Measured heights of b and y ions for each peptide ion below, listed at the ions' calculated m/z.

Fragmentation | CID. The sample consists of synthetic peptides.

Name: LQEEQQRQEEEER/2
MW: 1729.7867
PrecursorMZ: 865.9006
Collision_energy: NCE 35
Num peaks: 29
304.16 58 y2
371.19 6 b3
433.20 45 y3
456.73 3 b7 2+
488.23 4 y7 2+
500.24 3 b4
520.76 5 b8 2+
552.26 8 y8 2+
562.25 77 y4
585.28 2 b9 2+
616.29 78 y9 2+
628.29 3 b5
680.81 98 y10 2+
691.29 16 y5
714.32 9 b11 2+
745.33 21 y11 2+
756.35 5 b6
778.84 1 b12 2+
809.36 13 y12 2+
819.35 43 y6
912.45 37 b7
975.45 7 y7
1040.51 21 b8
1103.51 2 y8
1169.55 92 b9
1231.57 2 y9
1298.60 86 b10
1427.64 100 b11
1556.68 91 b12

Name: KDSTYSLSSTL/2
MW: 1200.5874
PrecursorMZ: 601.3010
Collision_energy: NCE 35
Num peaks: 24
233.15 14 y2
244.13 3 b2
298.14 3 b5 2+
320.18 11 y3
331.16 3 b3
341.66 4 b6 2+
398.20 4 b7 2+
407.21 22 y4
432.21 8 b4
441.71 8 b8 2+
485.23 4 b9 2+
520.30 20 y5
535.75 30 b10 2+
595.27 25 b5
607.33 4 y6
682.30 21 b6
770.39 14 y7
795.39 100 b7
871.44 4 y8
882.42 38 b8
958.47 4 y9
969.45 26 b9
1070.50 21 b10
1073.50 1 y10

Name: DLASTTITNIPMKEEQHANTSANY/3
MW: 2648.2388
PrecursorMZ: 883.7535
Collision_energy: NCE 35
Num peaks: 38
296.12 8 y2
300.16 6 b3
367.16 3 y3
387.19 3 b4
454.19 3 y4
488.24 2 b5
555.24 4 y5
589.28 5 b6
632.27 2 y11 2+
669.28 3 y6
693.87 2 b13 2+
696.31 3 y12 2+
702.37 9 b7
740.32 3 y7
758.39 3 b14 2+
761.83 5 y13 2+
803.41 10 b8
810.36 44 y14 2+
822.91 4 b15 2+
866.90 49 y15 2+
917.46 2 b9
923.92 16 y16 2+
955.47 2 b17 2+
974.45 65 y17 2+
990.99 13 b18 2+
1005.44 3 y9
1030.54 32 b10
1048.01 16 b19 2+
1081.51 43 y19 2+
1098.53 35 b20 2+
1127.59 2 b11
1132.04 31 y20 2+
1134.48 7 y10
1142.05 26 b21 2+
1175.55 63 y21 2+
1177.57 93 b22 2+
1211.07 48 y22 2+
1234.59 100 b23 2+

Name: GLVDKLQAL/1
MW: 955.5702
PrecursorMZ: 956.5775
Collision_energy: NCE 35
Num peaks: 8
385.21 4 b4
513.30 8 b5
572.38 9 y5
626.39 45 b6
687.40 11 y6
754.45 50 b7
786.47 4 y7
825.48 100 b8

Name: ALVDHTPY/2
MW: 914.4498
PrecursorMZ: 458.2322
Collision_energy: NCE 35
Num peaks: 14
185.13 34 b2
279.13 15 y2
284.20 7 b3
366.17 15 y6 2+
367.70 8 b7 2+
380.18 3 y3
399.22 2 b4
422.71 8 y7 2+
517.24 2 y4
536.28 2 b5
632.27 24 y5
637.33 14 b6
731.34 100 y6
734.38 1 b7

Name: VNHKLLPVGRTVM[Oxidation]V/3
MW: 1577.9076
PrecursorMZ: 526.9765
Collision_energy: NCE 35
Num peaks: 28
214.12 3 b2
265.12 4 y2
296.68 1 b5 2+
339.68 11 y6 2+
351.18 2 b3
353.22 26 b6 2+
364.19 2 y3
389.22 1 y7 2+
401.75 9 b7 2+
437.74 100 y8 2+
451.28 21 b8 2+
465.24 3 y4
479.27 6 b4
479.80 3 b9 2+
494.29 23 y9 2+
557.85 2 b10 2+
592.36 7 b5
608.37 3 b11 2+
614.88 7 y11 2+
621.34 2 y5
657.90 19 b12 2+
678.36 28 y6
683.41 40 y12 2+
705.44 40 b6
731.42 33 b13 2+
740.43 10 y13 2+
777.43 9 y7
874.48 19 y8

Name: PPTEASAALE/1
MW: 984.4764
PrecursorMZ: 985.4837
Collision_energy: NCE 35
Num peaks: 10
296.16 3 b3
425.20 22 b4
496.24 30 b5
583.27 13 b6
654.31 22 b7
690.33 1 y7
725.35 60 b8
791.38 1 y8
838.43 100 b9
888.43 3 y9

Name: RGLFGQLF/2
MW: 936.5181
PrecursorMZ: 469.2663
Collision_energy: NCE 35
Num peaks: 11
166.09 42 y1
279.17 25 y2
327.21 5 b3
330.18 8 b6 2+
386.73 61 b7 2+
407.23 1 y3
474.28 5 b4
531.30 2 b5
611.32 3 y5
659.36 56 b6
772.45 100 b7

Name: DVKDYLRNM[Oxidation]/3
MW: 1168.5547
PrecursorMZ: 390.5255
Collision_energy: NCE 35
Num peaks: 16
166.05 9 y1
215.10 15 b2
275.14 7 y4 2+
280.10 20 y2
311.15 3 b5 2+
343.20 1 b3
356.68 3 y5 2+
367.69 19 b6 2+
436.20 83 y3
445.74 53 b7 2+
458.22 4 b4
478.24 100 y7 2+
502.76 89 b8 2+
527.77 2 y8 2+
549.28 7 y4
621.29 35 b5